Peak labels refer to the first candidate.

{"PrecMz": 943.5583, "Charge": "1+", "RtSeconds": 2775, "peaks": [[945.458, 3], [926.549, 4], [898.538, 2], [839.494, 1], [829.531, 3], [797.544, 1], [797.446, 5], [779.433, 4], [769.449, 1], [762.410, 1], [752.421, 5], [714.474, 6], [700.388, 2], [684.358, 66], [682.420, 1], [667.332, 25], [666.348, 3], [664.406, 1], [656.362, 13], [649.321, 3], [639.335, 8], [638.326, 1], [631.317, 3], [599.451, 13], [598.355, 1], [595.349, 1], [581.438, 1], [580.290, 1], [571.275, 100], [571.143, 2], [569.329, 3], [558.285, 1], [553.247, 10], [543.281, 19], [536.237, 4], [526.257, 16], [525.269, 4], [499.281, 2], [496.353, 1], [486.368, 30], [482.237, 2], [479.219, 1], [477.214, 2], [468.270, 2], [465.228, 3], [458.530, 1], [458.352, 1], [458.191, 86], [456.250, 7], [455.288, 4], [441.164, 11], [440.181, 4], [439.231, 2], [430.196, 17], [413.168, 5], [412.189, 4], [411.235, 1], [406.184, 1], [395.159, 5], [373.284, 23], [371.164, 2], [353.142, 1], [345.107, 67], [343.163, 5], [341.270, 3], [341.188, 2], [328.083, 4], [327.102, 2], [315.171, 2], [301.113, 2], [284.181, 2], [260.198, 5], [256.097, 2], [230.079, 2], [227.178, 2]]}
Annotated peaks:
| m/z | ion |
|---|---|
| 260.198 | y2 +IK |
| 373.284 | y3 +L |
| 486.368 | y4 +L |
| 599.451 | y5 +I |
| 714.474 | y6 +D |
| 230.079 | b2 +DN |
| 345.107 | b3 +D |
| 458.191 | b4 +I |
| 571.275 | b5 +L |
| 684.358 | b6 +L |
| 797.446 | b7 +I |
| 440.181 | b4-H2O |
| 441.164 | b4-NH3 |
| 666.348 | b6-H2O |
| 667.332 | b6-NH3 |
| 779.433 | b7-H2O |
| 430.196 | a4 |
| 543.281 | a5 |
| 656.362 | a6 |
| 769.449 | a7 |
| 227.178 | internal-IL |
| 343.163 | internal-NDI |
| 455.288 | internal-DILL |
| 456.250 | internal-NDIL |
Likeliest peptide: DNDILLIK
Confidence: 99%
Other possibilities: none
PTMs: none; Elemental formula: C42H74N10O14; Theoretical neutral mass: 942.5386 Da; Mass error: +13.2 ppm; Matched intensity: 79%; Bond coverage: 6 of 7; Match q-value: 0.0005; Order not fixed by the main ion series: D1-N2

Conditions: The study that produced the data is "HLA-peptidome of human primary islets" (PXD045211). This one is from Homo sapiens. The study asks how interferon-alpha changes the HLA class I peptide repertoire presented by pancreatic beta cells, relevant to type 1 diabetes. This dataset holds the validation arm: HLA-I-bound peptides eluted from untreated primary human islet preparations from two non-diabetic donors, each injected twice. Recorded for this sample: material: pancreatic islets; clinical group: non-diabetic donor; treatment: none (untreated); extract: HLA class I-bound peptides (W6/32 immunoprecipitation). No enzymatic digestion preceded the measurement of these peptides. MS instrument: timsTOF SCP.